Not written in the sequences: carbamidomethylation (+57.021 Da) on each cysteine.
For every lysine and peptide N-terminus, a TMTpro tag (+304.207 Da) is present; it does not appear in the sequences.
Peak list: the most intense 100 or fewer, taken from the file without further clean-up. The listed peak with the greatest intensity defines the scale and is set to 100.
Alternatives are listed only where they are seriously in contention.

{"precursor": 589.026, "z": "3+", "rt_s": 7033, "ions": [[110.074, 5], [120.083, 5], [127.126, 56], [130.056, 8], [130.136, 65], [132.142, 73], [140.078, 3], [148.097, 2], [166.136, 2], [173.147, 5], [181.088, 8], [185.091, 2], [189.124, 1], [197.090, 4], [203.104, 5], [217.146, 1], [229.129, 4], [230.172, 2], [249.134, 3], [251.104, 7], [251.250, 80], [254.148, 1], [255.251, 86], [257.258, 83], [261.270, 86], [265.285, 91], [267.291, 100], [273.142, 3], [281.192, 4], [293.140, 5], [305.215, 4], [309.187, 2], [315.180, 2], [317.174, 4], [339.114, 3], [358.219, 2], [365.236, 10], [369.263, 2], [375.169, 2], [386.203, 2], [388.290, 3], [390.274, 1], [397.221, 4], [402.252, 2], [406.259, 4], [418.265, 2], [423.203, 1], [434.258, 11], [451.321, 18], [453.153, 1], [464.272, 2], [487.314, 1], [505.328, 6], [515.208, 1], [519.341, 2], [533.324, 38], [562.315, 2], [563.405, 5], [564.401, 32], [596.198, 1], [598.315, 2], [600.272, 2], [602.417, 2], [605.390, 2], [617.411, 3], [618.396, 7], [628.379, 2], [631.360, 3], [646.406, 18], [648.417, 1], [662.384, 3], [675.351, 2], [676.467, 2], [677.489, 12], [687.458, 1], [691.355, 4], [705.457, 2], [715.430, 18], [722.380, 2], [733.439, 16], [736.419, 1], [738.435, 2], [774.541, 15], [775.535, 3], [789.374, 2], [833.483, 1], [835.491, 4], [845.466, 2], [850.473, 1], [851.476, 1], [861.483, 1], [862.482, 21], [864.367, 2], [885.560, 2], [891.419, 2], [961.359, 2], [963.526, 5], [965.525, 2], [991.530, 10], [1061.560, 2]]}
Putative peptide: EVLSEEPILK - 0.99
Elemental formula: C68[13C]14H139N13[15N]4O24
Monoisotopic mass: 1764.0530 Da
Share of listed intensity explained: 37%
Backbone bonds with an ion: 9 of 9
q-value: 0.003
Residues whose order the peaks leave open: none
Peak identities: 451.321 y1; 564.401 y2; 677.489 y3; 774.541 y4; 434.258 b1; 533.324 b2; 646.406 b3; 733.439 b4; 862.482 b5; 991.530 b6; 885.560 y5-H2O; 715.430 b4-H2O; 406.259 a1; 505.328 a2; 963.526 a6; 305.215 tag ion; 127.126 reporter; 130.136 reporter; 132.142 reporter

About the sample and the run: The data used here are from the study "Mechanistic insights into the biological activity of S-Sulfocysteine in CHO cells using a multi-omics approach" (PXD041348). Sampled organism(s): Cricetulus griseus. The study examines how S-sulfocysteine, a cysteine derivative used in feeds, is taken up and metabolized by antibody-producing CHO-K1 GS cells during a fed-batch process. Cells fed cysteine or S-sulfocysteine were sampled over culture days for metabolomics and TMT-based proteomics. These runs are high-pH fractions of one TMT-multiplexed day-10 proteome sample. Experimental condition: run type: fraction series; strain: CHO-K1 GS; material: cells; extract: tryptic peptides, high pH reversed-phase fraction; fraction: fraction 2. Digestion was done with trypsin. The spectra were recorded on timsTOF Pro.